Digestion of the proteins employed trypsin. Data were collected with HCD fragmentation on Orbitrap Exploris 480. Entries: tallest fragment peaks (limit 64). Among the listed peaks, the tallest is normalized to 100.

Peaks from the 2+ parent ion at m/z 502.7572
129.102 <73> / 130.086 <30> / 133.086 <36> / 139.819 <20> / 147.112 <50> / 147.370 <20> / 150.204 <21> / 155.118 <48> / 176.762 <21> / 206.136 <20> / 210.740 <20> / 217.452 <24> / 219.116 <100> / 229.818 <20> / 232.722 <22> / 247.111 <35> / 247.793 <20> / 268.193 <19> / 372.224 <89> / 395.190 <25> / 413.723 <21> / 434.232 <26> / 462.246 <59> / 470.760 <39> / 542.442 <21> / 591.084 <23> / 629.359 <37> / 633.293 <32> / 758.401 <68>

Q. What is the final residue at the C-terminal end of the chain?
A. Lysine (K)

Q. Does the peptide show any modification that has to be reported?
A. Yes. Modification(s): oxidation on M1.

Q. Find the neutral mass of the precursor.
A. The calculation (m/z − 1.00728) × 2 returns 1003.500 Da.

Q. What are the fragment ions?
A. y1 +K at 147.112, y3 +PQ at 372.224, y5 +KE at 629.359, y6 +E at 758.401, b2 +M(+15.99)V at 247.111, b5 +EKE at 633.293, y1-H2O at 129.102, y1-NH3 at 130.086, a2 at 219.116, parent-CH4SO++ at 470.760

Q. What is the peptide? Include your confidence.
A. M(+15.99)VEKEPQK (98%)

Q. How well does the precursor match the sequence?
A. Calc. m/z 502.7577, error -1.0 ppm.

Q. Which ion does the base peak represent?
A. m/z 219.116 is due to a2, that is, the first 2 residues (MV), charge 1+, minus CO.

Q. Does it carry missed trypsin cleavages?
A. The enzyme failed to cut after K4, giving a count of 1.

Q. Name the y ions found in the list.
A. y1, y3, y5 and y6.